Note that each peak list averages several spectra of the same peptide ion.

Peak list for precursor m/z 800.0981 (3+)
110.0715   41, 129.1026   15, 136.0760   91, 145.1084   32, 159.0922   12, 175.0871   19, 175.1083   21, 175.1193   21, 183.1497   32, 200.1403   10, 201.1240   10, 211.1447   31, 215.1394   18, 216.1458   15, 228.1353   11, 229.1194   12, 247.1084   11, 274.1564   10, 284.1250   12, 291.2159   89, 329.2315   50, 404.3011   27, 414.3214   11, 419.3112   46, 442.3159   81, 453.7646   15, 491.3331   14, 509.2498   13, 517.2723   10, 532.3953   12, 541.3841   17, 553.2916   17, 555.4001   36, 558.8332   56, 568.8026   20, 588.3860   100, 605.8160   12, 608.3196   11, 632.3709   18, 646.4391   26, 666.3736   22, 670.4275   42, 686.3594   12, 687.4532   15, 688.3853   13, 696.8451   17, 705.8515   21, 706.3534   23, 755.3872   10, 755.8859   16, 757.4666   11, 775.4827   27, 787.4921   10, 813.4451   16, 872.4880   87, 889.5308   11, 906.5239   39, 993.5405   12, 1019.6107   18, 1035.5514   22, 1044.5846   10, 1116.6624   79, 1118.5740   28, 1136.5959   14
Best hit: [iTRAQ4plex]-FNFLFHTASSNVW[Oxidation]VPSIK[iTRAQ4plex] (99%)
Modified residues: an iTRAQ 4-plex tag on the N-terminus, oxidation on W13 and an iTRAQ 4-plex tag on K18 | Elemental formula: C109[13C]6H168N26[15N]2O28 | Explained intensity: 32% | Stretches of unproven order: F1-F3, H6-N11
Identified fragments: 588.3860 -> y4, 291.2159 -> y1, 670.4275 -> y5-NH3, 110.0715 -> imm H, 145.1084 -> cleaved tag, 404.3011 -> y2, 706.3534 -> b11²⁺ iso1, 666.3736 -> b4, 705.8515 -> b11²⁺, 696.8451 -> b11-H2O²⁺, 553.2916 -> b3, 813.4451 -> b5, 755.8859 -> b12²⁺ iso1, 687.4532 -> y5, 491.3331 -> y3, 159.0922 -> imm W, 889.5308 -> y6, 755.3872 -> b12²⁺, 517.2723 -> b7-H2O²⁺

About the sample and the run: The sample was taken from Plasmodium falciparum. Spectra were acquired by HCD fragmentation.